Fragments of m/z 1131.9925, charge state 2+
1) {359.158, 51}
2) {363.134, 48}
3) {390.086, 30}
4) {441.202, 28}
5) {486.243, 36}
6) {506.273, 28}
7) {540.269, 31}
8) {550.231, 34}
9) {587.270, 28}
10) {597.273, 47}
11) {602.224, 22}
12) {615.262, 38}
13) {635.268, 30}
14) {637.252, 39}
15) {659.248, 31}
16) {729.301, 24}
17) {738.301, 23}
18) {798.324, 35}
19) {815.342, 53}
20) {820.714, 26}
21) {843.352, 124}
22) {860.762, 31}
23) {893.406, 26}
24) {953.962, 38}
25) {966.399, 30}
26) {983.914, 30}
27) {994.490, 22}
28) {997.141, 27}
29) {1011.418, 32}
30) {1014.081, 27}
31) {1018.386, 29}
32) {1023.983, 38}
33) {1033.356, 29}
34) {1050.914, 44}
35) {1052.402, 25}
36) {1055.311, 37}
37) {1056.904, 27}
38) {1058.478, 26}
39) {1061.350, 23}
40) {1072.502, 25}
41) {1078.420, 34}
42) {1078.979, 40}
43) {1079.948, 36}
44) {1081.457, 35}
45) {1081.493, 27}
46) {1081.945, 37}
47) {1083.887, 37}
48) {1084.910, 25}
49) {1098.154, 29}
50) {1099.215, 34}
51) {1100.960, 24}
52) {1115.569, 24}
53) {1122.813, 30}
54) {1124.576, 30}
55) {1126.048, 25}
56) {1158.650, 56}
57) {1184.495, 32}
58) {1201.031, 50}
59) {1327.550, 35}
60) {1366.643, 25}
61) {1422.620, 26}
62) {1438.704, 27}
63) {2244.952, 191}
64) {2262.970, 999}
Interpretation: [+57.0215]-AIEDEGGNPDEIEVTSEC[+57.0215]NK
Estimated confidence: outside chance
Other possibilities: none
Measured neutral mass: 2261.970 Da
Ion assignments:
| m/z | ion |
|---|---|
| 550.23 | y4 |
| 637.25 | y5 |
| 738.30 | y6 |
| 1011.42 | y18(2+) |
| 615.26 | b5 |
| 729.30 | b7 |
| 843.35 | b8 |
| 587.27 | a5 |
| 2262.97 | precursor |

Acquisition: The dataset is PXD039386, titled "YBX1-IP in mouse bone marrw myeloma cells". organism=Mus musculus. Experimental condition: material: bone marrow myeloma cells; treatment: immunoprecipitation with anti-YBX1 antibody; extract: YBX1 immunoprecipitate, in-gel trypsin digest. Proteins were cut into peptides with trypsin. Precursors were fragmented using CID; instrument: Q Exactive HF.